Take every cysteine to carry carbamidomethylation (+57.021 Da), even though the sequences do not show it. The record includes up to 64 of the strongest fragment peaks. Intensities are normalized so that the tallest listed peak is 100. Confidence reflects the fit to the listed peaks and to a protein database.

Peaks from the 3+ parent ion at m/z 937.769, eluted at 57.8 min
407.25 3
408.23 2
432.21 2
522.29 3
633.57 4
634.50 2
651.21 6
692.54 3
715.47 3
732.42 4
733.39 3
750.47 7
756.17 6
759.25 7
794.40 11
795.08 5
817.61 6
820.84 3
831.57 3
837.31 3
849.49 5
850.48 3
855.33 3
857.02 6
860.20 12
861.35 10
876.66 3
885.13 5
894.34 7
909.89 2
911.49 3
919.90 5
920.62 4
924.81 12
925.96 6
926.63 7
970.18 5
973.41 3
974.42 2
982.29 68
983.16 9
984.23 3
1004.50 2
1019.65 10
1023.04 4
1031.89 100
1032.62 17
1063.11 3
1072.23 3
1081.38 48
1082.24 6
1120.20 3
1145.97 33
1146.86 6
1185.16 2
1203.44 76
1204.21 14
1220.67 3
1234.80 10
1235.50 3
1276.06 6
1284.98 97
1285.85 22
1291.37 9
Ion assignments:
  794.40 y15++
  860.20 y16++ +M
  924.81 y17++ +E
  982.29 y18++ +D
  1031.89 y19++ +V
  1081.38 y20++ +V
  1145.97 y21++ +E
  1203.44 y22++ +D
  1284.98 y23++ +Y
  407.25 b3 +DQY
  522.29 b4 +D
  651.21 b5 +E
Leading candidate: DQYDEVVDEMASYAESLRQGAGLHK
Assignment confidence: 99%
Calculated monoisotopic mass: 2810.2817 Da | Intensity explained: 63% | Cleavages seen: 9 of 24 | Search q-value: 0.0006 | Source protein: Putative aldehyde dehydrogenase DhaS (dhaS, O34660) | Residues: 311-335 | Organism: Bacillus subtilis | Residues whose order the peaks leave open: D1-Q2, A11-K25

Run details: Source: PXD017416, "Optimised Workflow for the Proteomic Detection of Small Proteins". Source species: Bacillus subtilis subsp. subtilis str. 168. Sample conditions: strain: 168 trp+; material: cells (intracellular proteins); extract: Lys-C digest; method: LTQ Orbitrap Elite, CID. Fragmentation method: CID. Fragment masses are of low resolution, good to about 0.5 m/z.